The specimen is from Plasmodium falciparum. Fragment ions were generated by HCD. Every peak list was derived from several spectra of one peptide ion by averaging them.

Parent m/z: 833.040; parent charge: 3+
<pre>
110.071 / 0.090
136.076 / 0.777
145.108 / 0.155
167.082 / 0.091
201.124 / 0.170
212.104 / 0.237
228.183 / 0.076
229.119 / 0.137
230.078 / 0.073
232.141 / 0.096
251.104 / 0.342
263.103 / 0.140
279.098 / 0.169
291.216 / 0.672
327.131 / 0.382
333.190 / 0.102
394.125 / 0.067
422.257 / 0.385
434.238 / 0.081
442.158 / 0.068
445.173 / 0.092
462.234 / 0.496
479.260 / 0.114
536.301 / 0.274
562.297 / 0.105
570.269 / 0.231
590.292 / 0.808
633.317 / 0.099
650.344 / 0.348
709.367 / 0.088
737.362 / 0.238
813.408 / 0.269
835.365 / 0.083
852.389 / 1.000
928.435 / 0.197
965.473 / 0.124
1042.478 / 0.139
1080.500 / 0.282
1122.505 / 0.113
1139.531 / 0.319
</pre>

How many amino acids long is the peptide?
18 residues.

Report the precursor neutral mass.
Mass (neutral) 2496.098 Da, computed as (m/z − 1.00728) × 3.

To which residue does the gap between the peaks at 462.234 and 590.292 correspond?
The step is 128.058; glutamine (Q) has residue mass 128.059 and matches it.

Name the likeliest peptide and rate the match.
- [iTRAQ4plex]-STEQFDIDYDPNDYNNMK[iTRAQ4plex] (99%)

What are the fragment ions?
{"136.076": "imm(Y)", "145.108": "cleaved tag", "201.124": "internal DI-CO", "212.104": "internal PN", "229.119": "internal DI", "230.078": "internal ND", "232.141": "b1", "251.104": "internal DY-CO", "263.103": "internal FD", "279.098": "internal DY", "291.216": "y1", "327.131": "internal DPN", "333.190": "b2", "394.125": "internal DYD", "422.257": "y2", "434.238": "a3", "442.158": "internal DPND", "462.234": "b3", "536.301": "y3", "562.297": "a4", "570.269": "y8²⁺", "590.292": "b4", "633.317": "y4-NH3", "650.344": "y4", "709.367": "a5", "737.362": "b5", "813.408": "y5", "835.365": "b6-NH3", "852.389": "b6", "928.435": "y6", "965.473": "b7", "1042.478": "y7", "1080.500": "b8", "1122.505": "y8-NH3", "1139.531": "y8"}

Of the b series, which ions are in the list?
b1, b2, b3, b4, b5, b6, b7 and b8.

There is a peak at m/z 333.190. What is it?
You are looking at b2 at m/z 333.190, which corresponds to the first 2 residues (ST), charge 1+.

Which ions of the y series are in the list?
y1, y2, y3, y4, y5, y6, y7 and y8.